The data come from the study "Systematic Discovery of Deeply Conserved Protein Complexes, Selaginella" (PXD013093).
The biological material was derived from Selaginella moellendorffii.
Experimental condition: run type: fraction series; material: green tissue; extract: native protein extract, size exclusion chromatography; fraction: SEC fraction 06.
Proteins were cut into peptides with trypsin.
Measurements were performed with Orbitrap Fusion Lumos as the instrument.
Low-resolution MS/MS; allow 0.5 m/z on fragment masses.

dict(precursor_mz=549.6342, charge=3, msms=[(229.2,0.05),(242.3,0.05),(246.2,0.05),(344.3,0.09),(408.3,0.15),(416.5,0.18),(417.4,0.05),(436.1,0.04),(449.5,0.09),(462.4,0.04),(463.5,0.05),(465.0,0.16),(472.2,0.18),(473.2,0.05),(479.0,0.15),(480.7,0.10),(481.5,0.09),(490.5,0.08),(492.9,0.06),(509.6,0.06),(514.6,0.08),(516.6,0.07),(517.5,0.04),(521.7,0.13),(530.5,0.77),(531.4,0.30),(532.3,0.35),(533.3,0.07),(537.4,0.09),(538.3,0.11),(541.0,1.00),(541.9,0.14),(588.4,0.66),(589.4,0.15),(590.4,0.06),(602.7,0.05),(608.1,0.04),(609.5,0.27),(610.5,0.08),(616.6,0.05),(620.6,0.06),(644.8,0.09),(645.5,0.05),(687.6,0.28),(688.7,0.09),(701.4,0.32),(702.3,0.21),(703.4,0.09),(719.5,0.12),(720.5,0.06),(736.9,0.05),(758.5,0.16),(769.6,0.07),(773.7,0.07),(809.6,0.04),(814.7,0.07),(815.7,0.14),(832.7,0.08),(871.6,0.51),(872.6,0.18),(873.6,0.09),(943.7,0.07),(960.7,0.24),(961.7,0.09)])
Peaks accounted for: {"246.2": "y2", "344.3": "b3-NH3 or y7++", "416.5": "y4", "417.4": "y4 M+1", "462.4": "b4", "465.0": "y9++", "514.6": "y10++", "530.5": "b10++", "531.4": "y5", "588.4": "y6", "589.4": "y6 M+1", "616.6": "b12++", "620.6": "b6", "644.8": "b13++", "687.6": "y7", "688.7": "y7 M+1", "719.5": "b7", "720.5": "b7 M+1", "814.7": "b8-H2O", "815.7": "y8", "832.7": "b8", "960.7": "b9", "961.7": "b9 M+1"}
Likeliest peptide: VFNTGTVLQVGDGIAR - confident, 99%
Molecular formula: C72H119N21O23; Calculated mass: 1645.8788 Da; Explained intensity: 41%; Protein match: ATP synthase subunit alpha (atpA, C7B2E9); Location: 26-41; Organism: Selaginella moellendorffii; Order not shown by the fragments: V1-T4, G5-T6, A15-R16